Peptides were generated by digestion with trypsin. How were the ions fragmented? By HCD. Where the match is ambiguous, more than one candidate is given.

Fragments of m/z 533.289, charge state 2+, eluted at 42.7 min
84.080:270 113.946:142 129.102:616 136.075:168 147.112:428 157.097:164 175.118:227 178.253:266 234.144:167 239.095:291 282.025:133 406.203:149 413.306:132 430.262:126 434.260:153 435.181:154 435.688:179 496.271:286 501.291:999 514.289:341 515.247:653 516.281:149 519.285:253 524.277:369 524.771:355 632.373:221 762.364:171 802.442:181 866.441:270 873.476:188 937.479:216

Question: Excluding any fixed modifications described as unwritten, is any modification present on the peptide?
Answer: Yes; oxidation on M4.

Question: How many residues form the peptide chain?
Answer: Residues: 10.

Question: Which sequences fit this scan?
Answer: KASM(+15.99)IISGSR
How sure: confident
Alternatives: none in contention

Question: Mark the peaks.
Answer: {"immonium K-NH3": 84.080, "y1": 175.118, "y4": 406.203, "prec-CH4SO++": 501.291, "y5": 519.285, "prec-H2O++": 524.277, "prec-NH3++": 524.771, "y6": 632.373, "y8-CH4SO": 802.442, "y8": 866.441, "y9-CH4SO": 873.476, "y9": 937.479}